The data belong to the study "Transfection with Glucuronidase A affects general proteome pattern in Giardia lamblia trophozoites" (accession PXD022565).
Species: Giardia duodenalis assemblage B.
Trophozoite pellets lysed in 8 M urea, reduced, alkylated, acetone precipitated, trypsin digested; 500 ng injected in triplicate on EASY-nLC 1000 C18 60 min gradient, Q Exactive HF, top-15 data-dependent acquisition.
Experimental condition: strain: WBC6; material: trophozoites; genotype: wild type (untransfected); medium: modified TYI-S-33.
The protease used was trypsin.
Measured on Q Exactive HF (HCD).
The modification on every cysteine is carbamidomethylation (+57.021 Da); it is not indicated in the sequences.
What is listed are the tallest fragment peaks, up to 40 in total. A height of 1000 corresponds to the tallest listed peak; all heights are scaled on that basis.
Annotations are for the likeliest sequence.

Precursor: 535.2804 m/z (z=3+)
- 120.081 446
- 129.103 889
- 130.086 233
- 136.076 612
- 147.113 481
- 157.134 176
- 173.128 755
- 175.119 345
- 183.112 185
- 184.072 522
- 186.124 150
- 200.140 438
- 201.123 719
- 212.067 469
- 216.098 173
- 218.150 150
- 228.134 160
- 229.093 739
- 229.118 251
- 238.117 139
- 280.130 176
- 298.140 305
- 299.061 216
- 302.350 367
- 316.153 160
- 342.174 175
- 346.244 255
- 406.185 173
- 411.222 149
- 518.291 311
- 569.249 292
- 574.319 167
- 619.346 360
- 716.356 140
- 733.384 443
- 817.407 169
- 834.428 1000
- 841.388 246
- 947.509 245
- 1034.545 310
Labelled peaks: {"y1": 147.113, "y2": 218.150, "y3": 346.244, "y5": 518.291, "y6": 619.346, "y7": 733.384, "y8": 834.428, "y9": 947.509, "y10": 1034.545, "y11 2+": 574.319, "b2": 229.093, "b3": 342.174, "y1-H2O": 129.103, "y1-NH3": 130.086, "y2-H2O": 200.140, "y2-NH3": 201.123, "y7-NH3": 716.356, "y8-NH3": 817.407, "b2-NH3": 212.067, "int. TN": 216.098, "int. NI": 228.134, "int. ID": 229.118}
Likeliest peptide: NNIDLSITNTGDKAK
How sure: 99%
Competing matches: nothing close
Elemental formula: C66H114N20O26
Theoretical neutral mass: 1602.8213 Da
Mass error: -1.2 ppm
Intensity explained: 60%
Cleavages seen: 12 of 14
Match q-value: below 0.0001
Precursor neutral mass: 1602.819 Da
Residues the ladder does not order: G11-D12